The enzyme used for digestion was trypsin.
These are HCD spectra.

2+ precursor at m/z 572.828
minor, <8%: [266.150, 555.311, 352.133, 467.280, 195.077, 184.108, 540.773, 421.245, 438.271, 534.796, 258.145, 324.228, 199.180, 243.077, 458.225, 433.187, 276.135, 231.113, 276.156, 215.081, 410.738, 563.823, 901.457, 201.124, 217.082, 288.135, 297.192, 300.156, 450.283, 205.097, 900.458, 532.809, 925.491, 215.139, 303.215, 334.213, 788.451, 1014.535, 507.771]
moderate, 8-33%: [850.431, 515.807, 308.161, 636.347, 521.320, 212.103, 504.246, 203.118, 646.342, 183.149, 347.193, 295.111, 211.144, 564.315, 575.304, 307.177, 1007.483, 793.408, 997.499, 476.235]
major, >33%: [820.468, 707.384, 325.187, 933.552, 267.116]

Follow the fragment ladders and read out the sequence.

A neutral mass of 1143.641 Da follows from the precursor at m/z 572.828 with charge 2+.

Here is the y series, read from the C-terminus and starting from water plus a proton (19.018):
y2 303.215: +284.197 = tentatively K + R, order unknown
y3 450.283: +147.068 = F
y4 521.320: +71.037 = A
y5 636.347: +115.027 = D
y6 707.384: +71.037 = A
y7 820.468: +113.084 = L/I
y8 933.552: +113.084 = L/I
What is left from the last y ion to MH+: 211.10 = tentatively N + P, order unknown

We read the b series from the N-terminus, starting from a proton (1.007):
b2 212.103: +211.096 = tentatively N + P, order unknown
b3 325.187: +113.084 = L/I
b4 438.271: +113.084 = L/I

Partial sequence: {211.096}LLADAF{284.197}. L is written for L/I.

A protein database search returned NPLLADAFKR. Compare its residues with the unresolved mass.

211.096 = NP (calculated 211.096)
284.197 = KR (calculated 284.196)
Total: 1143.640 Da calculated, 1143.641 Da from the precursor.

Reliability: very strong
Peak identities: 183.149 [int(PL-CO)], 184.108 [a2+], 195.077 [b2-NH3+], 211.144 [int(PL)], 212.103 [b2+], 297.192 [a3+], 300.156 [int(LAD)], 303.215 [y2+], 307.177 [b3-H2O+], 308.161 [b3-NH3+], 324.228 [int(PLL)], 325.187 [b3+], 410.738 [y7++], 421.245 [b4-NH3+], 438.271 [b4+], 450.283 [y3+], 467.280 [y8++], 515.807 [y9++], 521.320 [y4+], 563.823 [parent-H2O++], 564.315 [parent-NH3++], 636.347 [y5+], 707.384 [y6+], 820.468 [y7+], 933.552 [y8+]
Looks chimeric with: M[+15.9949]FGFAVEAEK (2+), giving 276.156 [y2+], 295.111 [b2+], 347.193 [y3+], 352.133 [b3+], 476.235 [y4+], 575.304 [y5+], 646.342 [y6+], 793.408 [y7+], 850.431 [y8+], 997.499 [y9+]